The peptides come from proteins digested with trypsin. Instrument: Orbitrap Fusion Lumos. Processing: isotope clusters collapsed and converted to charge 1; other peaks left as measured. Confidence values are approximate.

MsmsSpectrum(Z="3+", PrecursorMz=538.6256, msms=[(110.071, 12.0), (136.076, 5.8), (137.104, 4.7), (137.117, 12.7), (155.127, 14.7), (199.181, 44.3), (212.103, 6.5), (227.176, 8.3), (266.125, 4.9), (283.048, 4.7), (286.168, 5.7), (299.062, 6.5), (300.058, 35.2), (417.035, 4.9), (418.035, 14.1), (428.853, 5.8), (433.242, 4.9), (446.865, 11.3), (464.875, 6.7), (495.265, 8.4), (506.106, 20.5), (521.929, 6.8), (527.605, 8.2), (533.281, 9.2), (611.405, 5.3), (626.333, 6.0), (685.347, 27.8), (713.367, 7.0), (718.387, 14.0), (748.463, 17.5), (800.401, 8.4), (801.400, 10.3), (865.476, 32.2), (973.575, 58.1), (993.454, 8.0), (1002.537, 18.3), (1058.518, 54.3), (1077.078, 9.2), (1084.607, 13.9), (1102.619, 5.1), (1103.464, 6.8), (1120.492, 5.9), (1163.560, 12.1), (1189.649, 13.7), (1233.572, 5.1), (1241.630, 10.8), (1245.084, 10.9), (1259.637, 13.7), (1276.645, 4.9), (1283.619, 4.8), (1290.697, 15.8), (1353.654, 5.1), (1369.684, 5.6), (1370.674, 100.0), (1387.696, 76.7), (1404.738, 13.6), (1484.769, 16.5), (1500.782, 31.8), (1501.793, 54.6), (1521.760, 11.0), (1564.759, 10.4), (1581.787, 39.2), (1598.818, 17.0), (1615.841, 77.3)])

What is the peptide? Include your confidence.
LIQEQHPEEELIK[+8.0142], 99%

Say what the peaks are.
[(110.071, "immonium H"), (137.117, "y1-H2O"), (155.127, "y1"), (199.181, "a2"), (227.176, "b2"), (433.242, "y7 2+"), (685.347, "y11-H2O 2+"), (865.476, "y7"), (1002.537, "y8"), (1233.572, "b10"), (1241.630, "y10-H2O"), (1259.637, "y10"), (1369.684, "y11-H2O"), (1370.674, "y11-NH3"), (1387.696, "y11"), (1500.782, "y12"), (1501.793, "y12 M+1")]

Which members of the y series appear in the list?
y1, y7, y8, y10, y11 and y12.

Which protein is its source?
Spectrin alpha chain, non-erythrocytic 1 (SPTAN1, Q13813), residues 215 to 227.

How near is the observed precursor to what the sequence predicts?
Theoretical m/z 538.6257; mass error -0.1 ppm.